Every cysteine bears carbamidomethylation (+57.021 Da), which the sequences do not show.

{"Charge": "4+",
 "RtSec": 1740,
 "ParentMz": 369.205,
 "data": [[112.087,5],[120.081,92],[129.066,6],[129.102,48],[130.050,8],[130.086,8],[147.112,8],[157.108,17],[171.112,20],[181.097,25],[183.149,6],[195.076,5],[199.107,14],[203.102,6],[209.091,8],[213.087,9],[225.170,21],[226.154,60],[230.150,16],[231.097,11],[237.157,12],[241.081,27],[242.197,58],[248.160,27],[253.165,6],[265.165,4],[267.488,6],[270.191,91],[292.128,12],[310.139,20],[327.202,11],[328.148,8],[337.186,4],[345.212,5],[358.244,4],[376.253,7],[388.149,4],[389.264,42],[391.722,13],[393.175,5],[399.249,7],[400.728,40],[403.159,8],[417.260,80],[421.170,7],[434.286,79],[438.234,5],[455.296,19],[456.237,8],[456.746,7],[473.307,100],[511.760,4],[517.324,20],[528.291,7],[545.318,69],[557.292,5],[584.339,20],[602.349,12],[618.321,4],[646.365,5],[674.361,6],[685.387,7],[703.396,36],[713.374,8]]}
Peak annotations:
147.112  y1
248.160  y2
376.253  y3
473.307  y4
237.157  y4++
602.349  y5
703.396  y6
400.728  y7++
267.488  y7+++
270.191  b2
417.260  b3
545.318  b4
674.361  b5
129.102  y1-H2O
130.086  y1-NH3
230.150  y2-H2O
358.244  y3-H2O
455.296  y4-H2O
584.339  y5-H2O
685.387  y6-H2O
391.722  y7-H2O++
253.165  b2-NH3
399.249  b3-H2O
528.291  b4-NH3
242.197  a2
389.264  a3
517.324  a4
646.365  a5
171.112  internal-PT-CO
181.097  internal-PT-H2O
199.107  internal-PT
203.102  internal-TE-CO
213.087  internal-TE-H2O
226.154  internal-PK
231.097  internal-TE
310.139  internal-EPT-H2O
327.202  internal-PKT
328.148  internal-EPT
112.087  imm(R-NH3)
120.081  imm(F)
Peptide call: RIFQEPTEPKTK
Confidence: 0.99
Modifications: none; Chemical formula: C66H108N18O20; Share of listed intensity explained: 80%; Species: Homo sapiens; Neutral mass: 1472.791 Da; Order not shown by the fragments: R1-I2

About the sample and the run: The sample analysed here came from Homo sapiens. enzyme=trypsin. These are HCD spectra.